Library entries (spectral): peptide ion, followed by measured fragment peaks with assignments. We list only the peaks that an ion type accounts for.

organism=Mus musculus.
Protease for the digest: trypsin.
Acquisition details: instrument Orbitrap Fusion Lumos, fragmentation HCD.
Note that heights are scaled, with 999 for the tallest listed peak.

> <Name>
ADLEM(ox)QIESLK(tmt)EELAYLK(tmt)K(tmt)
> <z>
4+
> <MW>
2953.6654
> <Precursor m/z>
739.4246
Product m/z          RelativeIntensity    label
--------------------------------------------------------------
136.076              80                   Imm-Y
187.071              77                   b2
230.170              441                  intact tag
300.155              148                  b3
376.276              310                  y1
429.198              111                  b4
505.344              155                  y4 2+
540.863              206                  y5 2+
597.405              248                  y6 2+
603.720              185                  y9 3+
641.415              189                  y10 3+
661.926              180                  y7 2+
670.426              291                  y11 3+
670.760              446                  y11 3+ isotope
687.424              123                  int. ESLK(tmt)
713.439              574                  y12 3+
713.774              999                  y12 3+ isotope
726.448              215                  y8 2+
733.533              150                  y2
751.134              336                  y13 3+
751.468              695                  y13 3+ isotope
793.820              135                  y14 3+
846.617              145                  y3
1005.133             90                   y11 2+
1009.680             151                  y4
1080.716             159                  y5
//
Probability correct: 99%

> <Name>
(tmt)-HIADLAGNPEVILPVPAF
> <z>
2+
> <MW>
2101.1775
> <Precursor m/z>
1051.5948
Product m/z          RelativeIntensity    label
--------------------------------------------------------------
120.081              127                  Imm-F
141.102              180                  int. PA-CO
169.097              309                  int. PA
169.133              111                  int. PV-CO
183.149              40                   int. LP-CO
197.128              65                   int. PV
199.107              50                   int. PE-CO
211.144              49                   int. LP
212.103              42                   int. NP
227.102              247                  int. PE
230.170              345                  intact tag
237.123              113                  y2
326.170              122                  int. PEV
334.176              332                  y3
367.229              150                  b1
480.312              176                  b2
551.352              80                   b3
559.812              71                   b9 2+
615.819              237                  b10-NH3 2+
624.332              240                  b10 2+
665.354              39                   b11-NH3 2+
666.377              468                  b4
779.461              332                  b5
850.497              236                  b6
907.519              166                  b7
993.566              96                   a8
1004.531             62                   b8-NH3
1021.562             999                  b8
1247.656             281                  b10
1318.726             106                  a11
1346.725             262                  b11
1459.810             100                  b12
//
Probability correct: 99%

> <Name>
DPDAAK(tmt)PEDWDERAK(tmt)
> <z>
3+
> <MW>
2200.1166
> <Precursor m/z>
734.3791
Product m/z          RelativeIntensity    label
--------------------------------------------------------------
185.092              63                   a2
213.087              80                   b2
230.170              404                  intact tag
284.124              69                   int. PDA
302.210              187                  y3 2+
328.114              119                  b3
342.129              50                   int. PED
357.727              51                   y4-H2O 2+
366.732              987                  y4 2+
376.276              138                  y1
399.151              77                   b4
429.303              54                   y2-H2O
447.313              179                  y2
470.188              49                   b5
500.339              97                   int. AAK(tmt)
517.285              560                  y6 2+
574.798              96                   y7 2+
615.366              41                   int. DAAK(tmt)
625.344              468                  y12 3+
663.686              79                   y13 3+
687.846              271                  y9 2+
696.036              999                  y14 3+
699.386              43                   int. K(tmt)PED
712.418              185                  int. PDAAK(tmt)
715.429              56                   y4-NH3
732.456              148                  y4
799.450              54                   a6
827.445              196                  b6
866.475              52                   y10 2+
901.992              65                   y11 2+
995.023              45                   y13 2+
1033.561             131                  y6
1053.539             228                  b8
1148.588             46                   y7
1168.566             137                  b9
1354.644             149                  b10
1357.656             76                   y9-NH3
1374.681             456                  y9
1469.673             70                   b11
//
Probability correct: 99%